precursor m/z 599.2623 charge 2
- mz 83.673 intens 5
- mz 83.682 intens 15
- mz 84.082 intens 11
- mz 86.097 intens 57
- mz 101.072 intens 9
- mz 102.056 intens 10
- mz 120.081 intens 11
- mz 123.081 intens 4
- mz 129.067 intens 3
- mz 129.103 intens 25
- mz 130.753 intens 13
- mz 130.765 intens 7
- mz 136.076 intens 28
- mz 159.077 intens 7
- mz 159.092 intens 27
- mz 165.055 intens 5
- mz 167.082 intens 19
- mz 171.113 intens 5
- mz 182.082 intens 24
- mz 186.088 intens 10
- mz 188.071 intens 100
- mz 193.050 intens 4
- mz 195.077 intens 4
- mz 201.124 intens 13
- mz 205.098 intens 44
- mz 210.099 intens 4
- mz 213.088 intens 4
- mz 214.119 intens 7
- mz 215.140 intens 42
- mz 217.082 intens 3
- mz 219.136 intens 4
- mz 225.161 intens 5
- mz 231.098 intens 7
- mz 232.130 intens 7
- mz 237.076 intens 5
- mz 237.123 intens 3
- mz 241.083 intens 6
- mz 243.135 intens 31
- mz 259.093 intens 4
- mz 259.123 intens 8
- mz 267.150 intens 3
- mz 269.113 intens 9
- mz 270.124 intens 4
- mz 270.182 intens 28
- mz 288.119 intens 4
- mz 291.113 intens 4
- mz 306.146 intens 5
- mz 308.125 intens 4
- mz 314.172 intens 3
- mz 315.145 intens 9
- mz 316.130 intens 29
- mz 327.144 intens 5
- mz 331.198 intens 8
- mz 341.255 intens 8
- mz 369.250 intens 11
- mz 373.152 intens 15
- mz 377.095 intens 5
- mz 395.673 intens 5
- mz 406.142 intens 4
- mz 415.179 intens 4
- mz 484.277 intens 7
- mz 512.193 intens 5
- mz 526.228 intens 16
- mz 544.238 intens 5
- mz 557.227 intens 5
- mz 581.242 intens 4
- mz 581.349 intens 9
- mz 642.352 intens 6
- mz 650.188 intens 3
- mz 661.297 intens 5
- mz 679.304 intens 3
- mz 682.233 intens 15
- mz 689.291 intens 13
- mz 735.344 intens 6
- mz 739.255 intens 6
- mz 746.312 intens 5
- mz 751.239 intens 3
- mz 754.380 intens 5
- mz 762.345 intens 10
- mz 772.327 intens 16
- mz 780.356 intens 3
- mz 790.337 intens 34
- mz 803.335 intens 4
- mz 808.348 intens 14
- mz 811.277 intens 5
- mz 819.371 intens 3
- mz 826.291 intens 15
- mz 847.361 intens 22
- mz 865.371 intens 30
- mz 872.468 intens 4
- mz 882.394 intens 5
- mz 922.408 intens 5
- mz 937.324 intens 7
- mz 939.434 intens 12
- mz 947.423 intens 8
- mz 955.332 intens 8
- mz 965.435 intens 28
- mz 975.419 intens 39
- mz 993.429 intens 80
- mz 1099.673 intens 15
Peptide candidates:
- EEERYTGQW (99%)
Modified residues: none | Elemental formula: C52H72N14O19 | Precursor mass error: +0.2 ppm | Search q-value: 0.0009 | Measured neutral mass: 1196.510 Da
Explained peaks: {"y1": 205.098, "y7": 939.434, "b2": 259.093, "b4": 544.238, "b6": 808.348, "b7": 865.371, "b8": 993.429, "y2-H2O": 315.145, "y2-NH3": 316.130, "y3-NH3": 373.152, "y7-NH3": 922.408, "b2-H2O": 241.083, "b4-H2O": 526.228, "b5-H2O": 689.291, "b6-H2O": 790.337, "b6-H2O^2": 395.673, "b7-H2O": 847.361, "b8-H2O": 975.419, "a1": 102.056, "a2": 231.098, "a6": 780.356, "a8": 965.435, "imm. Q": 101.072, "imm. Y": 136.076, "imm. W": 159.092}

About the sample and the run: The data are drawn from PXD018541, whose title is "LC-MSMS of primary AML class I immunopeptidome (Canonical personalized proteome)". Derived from Homo sapiens. Sample conditions: material: xenograft tumor from NSG mouse; clinical group: acute myeloid leukemia; extract: MHC class I peptides. The peptides were not produced by a protease digestion step. These spectra were measured on Q Exactive HF.